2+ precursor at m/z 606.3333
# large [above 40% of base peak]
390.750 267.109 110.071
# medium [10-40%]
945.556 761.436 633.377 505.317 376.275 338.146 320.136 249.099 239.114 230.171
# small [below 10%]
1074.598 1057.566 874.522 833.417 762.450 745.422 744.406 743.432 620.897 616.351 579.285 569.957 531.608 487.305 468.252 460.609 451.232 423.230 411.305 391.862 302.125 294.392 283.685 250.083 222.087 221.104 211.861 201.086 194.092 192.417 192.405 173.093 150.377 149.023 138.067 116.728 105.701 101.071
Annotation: {"376.275": "y1 +K[TMT6plex]", "505.317": "y2 +E", "633.377": "y3 +Q", "761.436": "y4 +Q", "874.522": "y5 +L", "945.556": "y6 +A", "1074.598": "y7 +E", "267.109": "b2 +HE", "338.146": "b3 +A", "451.232": "b4 +L", "579.285": "b5 +Q", "487.305": "y2-H2O", "616.351": "y3-NH3", "743.432": "y4-H2O", "744.406": "y4-NH3", "1057.566": "y7-NH3", "249.099": "b2-H2O", "320.136": "b3-H2O", "239.114": "a2", "173.093": "int EA-CO", "201.086": "int EA", "101.071": "immonium Q", "110.071": "immonium H", "230.171": "whole tag"}
Top hit: HEALQQEK[TMT6plex]
Assignment confidence: 99%
Molecular formula: C49[13C]4H87N14[15N]O17
Precursor mass error: +1.0 ppm
Bond coverage: 7 of 7
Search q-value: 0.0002
Species: Mus musculus
Measured neutral mass: 1210.652 Da

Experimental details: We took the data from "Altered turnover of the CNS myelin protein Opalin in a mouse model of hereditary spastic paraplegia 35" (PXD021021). Source organism: Mus musculus. Conditions of this sample: material: brain myelin; mixed conditions: wild type and FA2H knockout at 6, 13 and 17 months. The protease here was trypsin. Note that the instrument was LTQ Orbitrap Velos. Note that fragments of known charge are reported as if singly charged.